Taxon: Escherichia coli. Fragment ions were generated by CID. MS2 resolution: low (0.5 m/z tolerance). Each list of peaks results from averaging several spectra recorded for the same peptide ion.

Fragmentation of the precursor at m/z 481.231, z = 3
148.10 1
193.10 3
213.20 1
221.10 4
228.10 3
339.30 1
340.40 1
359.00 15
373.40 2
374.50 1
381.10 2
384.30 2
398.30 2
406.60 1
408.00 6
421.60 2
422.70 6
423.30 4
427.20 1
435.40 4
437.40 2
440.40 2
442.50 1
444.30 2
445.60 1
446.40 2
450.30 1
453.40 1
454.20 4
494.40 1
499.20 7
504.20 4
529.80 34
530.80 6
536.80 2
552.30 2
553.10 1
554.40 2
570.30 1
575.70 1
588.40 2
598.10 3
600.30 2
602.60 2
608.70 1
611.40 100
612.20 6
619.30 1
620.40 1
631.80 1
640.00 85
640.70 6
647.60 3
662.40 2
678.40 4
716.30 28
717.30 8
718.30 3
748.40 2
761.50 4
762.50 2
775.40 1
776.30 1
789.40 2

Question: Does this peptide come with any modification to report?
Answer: The answer is no.

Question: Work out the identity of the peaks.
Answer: a2 = 193.10; b2 = 221.10; y6++ = 359.00; y7++ = 422.70; b4 = 499.20; y4 = 504.20; y9++ = 529.80; b5 = 598.10; y10++ = 611.40; y11++ = 640.00; y6 = 716.30; y6 isotope = 717.30

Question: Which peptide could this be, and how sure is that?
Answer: YGYDVKPDMTPR
P(correct): 0.99

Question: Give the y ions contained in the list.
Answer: y4, y6, y7, y9, y10 and y11.

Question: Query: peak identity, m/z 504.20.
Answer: m/z 504.20 = y4; the last 4 residues (MTPR), charge 1+.